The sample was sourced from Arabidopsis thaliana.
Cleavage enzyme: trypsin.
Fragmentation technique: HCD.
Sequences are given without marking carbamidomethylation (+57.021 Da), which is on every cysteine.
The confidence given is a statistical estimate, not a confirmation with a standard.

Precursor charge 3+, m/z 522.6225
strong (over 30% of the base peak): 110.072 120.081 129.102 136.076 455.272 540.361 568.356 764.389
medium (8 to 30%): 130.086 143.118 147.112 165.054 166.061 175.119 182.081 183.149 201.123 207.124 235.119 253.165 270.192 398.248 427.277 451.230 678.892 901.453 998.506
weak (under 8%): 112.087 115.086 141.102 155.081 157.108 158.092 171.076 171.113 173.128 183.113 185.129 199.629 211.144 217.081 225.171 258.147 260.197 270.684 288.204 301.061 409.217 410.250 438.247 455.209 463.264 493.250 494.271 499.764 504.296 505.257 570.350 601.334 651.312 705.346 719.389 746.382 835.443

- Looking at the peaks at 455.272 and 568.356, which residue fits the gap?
  The step is 113.084; leucine or isoleucine (L/I) has residue mass 113.084 and matches it.

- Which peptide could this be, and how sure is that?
  RIQGIPHLRPSEY
Estimated probability: 0.99

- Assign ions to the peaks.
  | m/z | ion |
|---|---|
| 110.072 | immonium H |
| 112.087 | immonium R-NH3 |
| 136.076 | immonium Y |
| 143.118 | int GI-CO |
| 171.113 | int GI |
| 182.081 | y1 |
| 183.149 | int IP-CO |
| 199.629 | b3++ |
| 207.124 | int PH-CO |
| 211.144 | int IP |
| 217.081 | int SE |
| 235.119 | int PH |
| 253.165 | b2-NH3 |
| 270.192 | b2 |
| 398.248 | b3 |
| 427.277 | a4 |
| 438.247 | b4-NH3 |
| 451.230 | y7++ |
| 455.272 | b4 |
| 540.361 | a5 |
| 568.356 | b5 |
| 651.312 | y5 |
| 746.382 | y6-H2O |
| 764.389 | y6 |
| 901.453 | y7 |
| 998.506 | y8 |

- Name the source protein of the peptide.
  Large ribosomal subunit protein eL34z (RPL34A, Q42351), residues 50 to 62; number of other genes with the same peptide: 1.

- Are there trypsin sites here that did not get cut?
  The number of missed sites is 1: after R1.

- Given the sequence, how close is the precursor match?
  The mass error is -1.1 ppm, as the calculated m/z is 522.6231.